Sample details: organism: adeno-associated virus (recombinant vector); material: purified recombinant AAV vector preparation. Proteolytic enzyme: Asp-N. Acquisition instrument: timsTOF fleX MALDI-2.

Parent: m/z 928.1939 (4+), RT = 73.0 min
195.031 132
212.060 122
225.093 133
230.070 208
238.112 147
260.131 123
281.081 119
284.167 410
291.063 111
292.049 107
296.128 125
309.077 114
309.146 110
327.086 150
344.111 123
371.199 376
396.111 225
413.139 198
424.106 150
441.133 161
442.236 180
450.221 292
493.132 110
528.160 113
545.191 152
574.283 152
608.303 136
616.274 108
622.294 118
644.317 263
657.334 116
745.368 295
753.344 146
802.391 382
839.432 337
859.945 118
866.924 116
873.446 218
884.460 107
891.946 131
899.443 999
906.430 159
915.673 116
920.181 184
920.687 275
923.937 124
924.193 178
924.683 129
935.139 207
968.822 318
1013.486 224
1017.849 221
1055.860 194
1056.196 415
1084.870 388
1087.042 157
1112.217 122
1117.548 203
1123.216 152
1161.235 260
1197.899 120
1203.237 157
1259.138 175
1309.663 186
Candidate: DNNNSNFTWTGASKYNLNGRESIINPGTAMASHK
Confidence: 90%
Modifications: none
Molecular formula: C157H241N49O54S
Theoretical neutral mass: 3708.7339 Da
Error: +3.4 ppm
Backbone bonds with an ion: 16 of 33
Measured neutral mass: 3708.746 Da
Residues whose order the peaks leave open: D1-N4, W9-T10, G11-K14, Y15-L17, N18-I24, A29-M30, H33-K34
Annotation: y9 899.443; y29+++ isotope 1056.196; y2 284.167; y30+++ 1084.870; y8 802.391; y3 371.199; y24+++ 839.432; y27+++ 968.822; y7 745.368; y9++ 450.221; y6 644.317; y10 1013.486; y28+++ 1017.849; y26+++ 935.139; y29+++ 1055.860; y13-NH3 1309.663; y4 442.236; p-NH3++++ isotope 924.193; b4-NH3 441.133; y20++ 1087.042; b5 545.191; y17++ 891.946; p-NH3++++ 923.937; b5-NH3 528.160